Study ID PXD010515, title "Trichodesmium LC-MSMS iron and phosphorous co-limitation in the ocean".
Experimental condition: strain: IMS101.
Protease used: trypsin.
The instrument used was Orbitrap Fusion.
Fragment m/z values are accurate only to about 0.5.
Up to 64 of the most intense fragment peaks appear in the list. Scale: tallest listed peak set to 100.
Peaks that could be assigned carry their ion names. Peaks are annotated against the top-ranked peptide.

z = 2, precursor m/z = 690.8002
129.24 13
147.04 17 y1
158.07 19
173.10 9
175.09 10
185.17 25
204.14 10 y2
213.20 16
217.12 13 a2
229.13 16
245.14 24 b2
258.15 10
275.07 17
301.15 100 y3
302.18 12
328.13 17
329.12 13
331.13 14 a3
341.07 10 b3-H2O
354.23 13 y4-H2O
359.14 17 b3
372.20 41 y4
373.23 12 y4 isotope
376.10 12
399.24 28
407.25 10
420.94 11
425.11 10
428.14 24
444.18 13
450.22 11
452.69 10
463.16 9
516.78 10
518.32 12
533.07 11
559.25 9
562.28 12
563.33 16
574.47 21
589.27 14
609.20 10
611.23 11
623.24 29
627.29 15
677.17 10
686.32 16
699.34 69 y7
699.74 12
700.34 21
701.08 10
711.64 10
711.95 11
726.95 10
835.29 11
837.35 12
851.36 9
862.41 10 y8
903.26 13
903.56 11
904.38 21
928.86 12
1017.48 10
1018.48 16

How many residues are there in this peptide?
It has 12 residues.

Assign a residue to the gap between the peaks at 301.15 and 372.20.
The gap is 71.05, which matches alanine (A), residue mass 71.04.

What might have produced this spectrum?
DENC[+57.0215]YPMVAPGK
Probability: 0.99

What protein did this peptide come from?
Acetolactate synthase (Tery_2843, Q110Q7), residues 557 to 568.

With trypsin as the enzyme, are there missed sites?
No, none.

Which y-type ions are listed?
y1, y2, y3, y4, y7 and y8.